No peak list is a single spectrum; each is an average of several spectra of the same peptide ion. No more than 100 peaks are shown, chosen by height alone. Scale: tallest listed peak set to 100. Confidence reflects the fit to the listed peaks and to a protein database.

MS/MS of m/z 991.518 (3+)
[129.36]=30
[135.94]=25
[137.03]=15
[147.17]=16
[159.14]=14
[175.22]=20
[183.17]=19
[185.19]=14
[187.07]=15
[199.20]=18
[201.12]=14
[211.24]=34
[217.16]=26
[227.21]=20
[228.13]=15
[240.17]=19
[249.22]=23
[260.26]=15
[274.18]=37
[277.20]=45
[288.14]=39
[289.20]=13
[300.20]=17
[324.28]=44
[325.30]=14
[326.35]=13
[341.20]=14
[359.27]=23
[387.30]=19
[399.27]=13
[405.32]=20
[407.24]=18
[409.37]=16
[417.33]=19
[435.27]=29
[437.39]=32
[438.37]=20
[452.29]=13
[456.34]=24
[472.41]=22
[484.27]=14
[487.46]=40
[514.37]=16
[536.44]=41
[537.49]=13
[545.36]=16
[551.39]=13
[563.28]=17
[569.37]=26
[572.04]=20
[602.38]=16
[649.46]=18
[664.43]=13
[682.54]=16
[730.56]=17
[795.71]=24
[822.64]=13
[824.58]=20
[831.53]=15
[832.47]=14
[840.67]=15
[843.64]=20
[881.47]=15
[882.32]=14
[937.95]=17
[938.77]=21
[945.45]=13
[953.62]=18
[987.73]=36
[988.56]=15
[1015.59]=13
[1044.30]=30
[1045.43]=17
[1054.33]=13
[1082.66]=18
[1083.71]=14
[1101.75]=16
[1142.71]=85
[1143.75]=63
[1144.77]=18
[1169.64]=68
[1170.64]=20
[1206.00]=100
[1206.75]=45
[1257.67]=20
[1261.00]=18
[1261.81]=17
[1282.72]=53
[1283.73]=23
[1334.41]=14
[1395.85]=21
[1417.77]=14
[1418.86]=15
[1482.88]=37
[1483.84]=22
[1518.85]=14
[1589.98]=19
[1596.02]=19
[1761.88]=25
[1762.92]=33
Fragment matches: 147.17 (y1), 487.46 (y4), 602.38 (y5), 730.56 (y6), 843.64 (y7), 1142.71 (y10), 572.04 (y10(2+)), 1257.67 (y11), 1417.77 (y12), 1518.85 (y13), 1589.98 (y14), 795.71 (y14(2+)), 1761.88 (y16), 881.47 (y16(2+)), 937.95 (y17(2+)), 987.73 (y18(2+)), 1044.30 (y19(2+)), 1206.00 (y22(2+)), 1334.41 (y24(2+)), 159.14 (b2), 435.27 (b4), 563.28 (b5), 288.14 (b3-18), 417.33 (b4-18), 545.36 (b5-18), 1143.75 (y10 isotope), 1418.86 (y12 isotope), 1762.92 (y16 isotope)
Matches:
1) GTFEQPLLIVIGDATC[+57.0215]DPTTLQDALRK	99%
Modifications: carbamidomethylation on C16
Monoisotopic mass: 2971.5325 Da
Backbone bonds with an ion: 18 of 26
Order taken from the database: G1-T2, P6-L8, G12-D13, P18-T20, A24-R26

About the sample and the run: The sample was obtained from Zea mays. Fragmentation: HCD. Fragments were measured at unit resolution, so match them within 0.5 m/z.